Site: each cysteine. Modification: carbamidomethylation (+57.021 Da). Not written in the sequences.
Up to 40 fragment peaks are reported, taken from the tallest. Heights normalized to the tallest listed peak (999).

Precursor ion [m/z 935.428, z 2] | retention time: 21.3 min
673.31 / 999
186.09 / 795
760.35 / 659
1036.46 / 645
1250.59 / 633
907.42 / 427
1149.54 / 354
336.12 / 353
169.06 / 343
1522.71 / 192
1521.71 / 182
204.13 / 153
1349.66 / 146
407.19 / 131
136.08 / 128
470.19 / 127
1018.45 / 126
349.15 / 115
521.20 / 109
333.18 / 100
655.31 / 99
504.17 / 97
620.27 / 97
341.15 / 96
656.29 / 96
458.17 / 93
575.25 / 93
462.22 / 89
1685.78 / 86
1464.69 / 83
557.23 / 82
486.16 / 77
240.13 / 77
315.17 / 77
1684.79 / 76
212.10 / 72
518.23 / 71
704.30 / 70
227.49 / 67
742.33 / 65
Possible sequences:
* GQYGDVTIEFSPNEEGK [confident, 99%]
Mods: none; Theoretical neutral mass: 1868.8428 Da; Bonds covered: 13 of 16; Precursor neutral mass: 1868.841 Da
Peak assignments:
673.31 / 999 (y6)
186.09 / 795 (b2)
760.35 / 659 (y7)
1036.46 / 645 (y9)
1250.59 / 633 (y11)
907.42 / 427 (y8)
1149.54 / 354 (y10)
336.12 / 353 (internal-YGD)
169.06 / 343 (b2-NH3)
1522.71 / 192 (y14 isotope)
1521.71 / 182 (y14)
204.13 / 153 (y2)
1349.66 / 146 (y12)
407.19 / 131 (unknown)
136.08 / 128 (Y immonium)
470.19 / 127 (internal-PNEE)
1018.45 / 126 (y9-H2O)
349.15 / 115 (b3)
521.20 / 109 (b5)
333.18 / 100 (y3)
655.31 / 99 (y6-H2O)
504.17 / 97 (b5-NH3)
620.27 / 97 (b6)
341.15 / 96 (internal-PNE)
656.29 / 96 (y6-NH3)
458.17 / 93 (unknown)
575.25 / 93 (unknown)
462.22 / 89 (y4)
1685.78 / 86 (unknown)
1464.69 / 83 (y13)
557.23 / 82 (unknown)
486.16 / 77 (unknown)
240.13 / 77 (unknown)
315.17 / 77 (y3-H2O)
1684.79 / 76 (unknown)
212.10 / 72 (internal-PN)
518.23 / 71 (unknown)
704.30 / 70 (b7-NH3)
227.49 / 67 (unknown)
742.33 / 65 (y7-H2O)

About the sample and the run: The digestion used trypsin. Note that the data were acquired on Q Exactive HF with HCD fragmentation.